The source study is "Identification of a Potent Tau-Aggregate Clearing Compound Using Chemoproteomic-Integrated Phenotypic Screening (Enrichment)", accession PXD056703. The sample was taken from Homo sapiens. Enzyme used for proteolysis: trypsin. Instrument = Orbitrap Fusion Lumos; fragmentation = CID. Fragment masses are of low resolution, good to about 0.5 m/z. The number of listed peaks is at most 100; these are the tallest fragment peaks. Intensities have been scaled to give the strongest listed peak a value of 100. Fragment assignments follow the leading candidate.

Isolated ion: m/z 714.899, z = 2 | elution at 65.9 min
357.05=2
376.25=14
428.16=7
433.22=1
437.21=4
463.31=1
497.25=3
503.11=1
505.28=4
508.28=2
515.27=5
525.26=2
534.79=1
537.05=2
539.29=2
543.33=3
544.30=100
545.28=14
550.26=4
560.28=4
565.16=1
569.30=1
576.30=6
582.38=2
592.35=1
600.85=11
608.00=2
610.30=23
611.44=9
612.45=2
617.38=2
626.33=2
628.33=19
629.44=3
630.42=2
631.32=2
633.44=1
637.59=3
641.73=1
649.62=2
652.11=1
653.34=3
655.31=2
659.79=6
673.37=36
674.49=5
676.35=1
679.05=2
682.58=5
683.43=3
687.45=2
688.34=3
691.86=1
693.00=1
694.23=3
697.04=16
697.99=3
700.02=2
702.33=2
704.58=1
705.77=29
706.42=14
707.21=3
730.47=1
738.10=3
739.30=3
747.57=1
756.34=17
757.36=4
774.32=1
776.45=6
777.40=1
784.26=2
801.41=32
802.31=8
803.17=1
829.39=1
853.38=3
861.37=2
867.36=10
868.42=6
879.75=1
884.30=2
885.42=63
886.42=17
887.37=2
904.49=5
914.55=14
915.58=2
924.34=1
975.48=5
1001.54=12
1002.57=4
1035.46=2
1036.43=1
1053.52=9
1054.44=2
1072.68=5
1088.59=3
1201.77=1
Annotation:
376.25: y1 +K(tmt)
544.30: y3 +PA
673.37: y4 +E
801.41: y5 +Q
914.55: y6 +L
1001.54: y7 +S
1072.68: y8 +A
600.85: y9^2 +Q
357.05: b3 +DLQ
428.16: b4 +A
515.27: b5 +S
628.33: b6 +L
756.34: b7 +Q
885.42: b8 +E
1053.52: b10 +PA
497.25: b5-18
610.30: b6-18
867.36: b8-18
705.77: parent-18^2
545.28: y3 iso1
611.44: b6-18 iso1
629.44: b6 iso1
674.49: y4 iso1
757.36: b7 iso1
802.31: y5 iso1
886.42: b8 iso1
915.58: y6 iso1
1002.57: y7 iso1
1054.44: b10 iso1
Candidate: DLQASLQEPAK(tmt) - 0.99
PTMs: a TMT 6/10/11-plex tag on K11
Elemental formula: C59[13C]4H106N15[15N]O21
Monoisotopic mass: 1427.7823 Da
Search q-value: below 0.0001
Observed mass: 1427.783 Da
Order not shown by the fragments: D1-L2, P9-A10